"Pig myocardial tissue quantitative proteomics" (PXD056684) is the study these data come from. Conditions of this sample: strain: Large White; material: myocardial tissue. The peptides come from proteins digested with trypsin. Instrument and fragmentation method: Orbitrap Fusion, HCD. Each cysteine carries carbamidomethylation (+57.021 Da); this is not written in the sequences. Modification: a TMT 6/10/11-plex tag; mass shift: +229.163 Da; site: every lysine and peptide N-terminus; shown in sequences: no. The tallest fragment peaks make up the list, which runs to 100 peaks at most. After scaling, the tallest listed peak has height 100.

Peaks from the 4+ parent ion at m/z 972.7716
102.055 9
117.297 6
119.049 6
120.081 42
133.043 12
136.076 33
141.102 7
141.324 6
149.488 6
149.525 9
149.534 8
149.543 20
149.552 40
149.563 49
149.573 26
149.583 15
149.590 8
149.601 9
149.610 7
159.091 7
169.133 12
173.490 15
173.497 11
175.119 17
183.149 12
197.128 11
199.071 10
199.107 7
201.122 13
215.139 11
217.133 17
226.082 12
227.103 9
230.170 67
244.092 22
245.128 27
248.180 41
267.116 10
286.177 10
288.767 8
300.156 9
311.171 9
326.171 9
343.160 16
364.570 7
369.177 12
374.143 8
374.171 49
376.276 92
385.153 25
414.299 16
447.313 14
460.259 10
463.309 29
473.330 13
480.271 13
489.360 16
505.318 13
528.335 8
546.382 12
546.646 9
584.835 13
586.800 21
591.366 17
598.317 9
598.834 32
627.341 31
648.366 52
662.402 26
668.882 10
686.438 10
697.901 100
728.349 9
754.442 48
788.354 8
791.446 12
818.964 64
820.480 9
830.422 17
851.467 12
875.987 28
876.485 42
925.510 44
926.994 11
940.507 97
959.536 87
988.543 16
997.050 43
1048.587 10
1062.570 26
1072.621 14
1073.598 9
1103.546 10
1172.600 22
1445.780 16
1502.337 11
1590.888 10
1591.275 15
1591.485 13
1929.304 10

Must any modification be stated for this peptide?
No, there is none to report.

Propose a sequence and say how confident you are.
SAIRDNNPVVVLENELMYGVPFELPAEAQSK
Match probability: 0.99
Alternatives: none

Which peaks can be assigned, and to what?
376.276 -> y1, 463.309 -> y2, 591.366 -> y3, 662.402 -> y4, 791.446 -> y5, 959.536 -> y7, 480.271 -> y7²⁺, 1072.621 -> y8, 1445.780 -> y11, 598.834 -> b9²⁺, 648.366 -> b10²⁺, 697.901 -> b11²⁺, 754.442 -> b12²⁺, 818.964 -> b13²⁺, 875.987 -> b14²⁺, 940.507 -> b15²⁺, 997.050 -> b16²⁺, 1062.570 -> b17²⁺, 988.543 -> b16-NH3²⁺, 473.330 -> a3, 169.133 -> PV-CO internal, 197.128 -> PV internal, 217.133 -> PF-CO internal, 226.082 -> EN-H2O internal, 244.092 -> EN internal, 245.128 -> PF internal, 311.171 -> NPV internal, 369.177 -> PAEA internal, 374.171 -> ELM internal, 102.055 -> E immonium, 120.081 -> F immonium, 136.076 -> Y immonium, 230.170 -> cleaved tag, 876.485 -> b14²⁺ 13C

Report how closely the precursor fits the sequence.
Compared with the calculated m/z (972.7709), the error amounts to +0.7 ppm.

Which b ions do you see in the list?
b9, b10, b11, b12, b13, b14, b15, b16 and b17.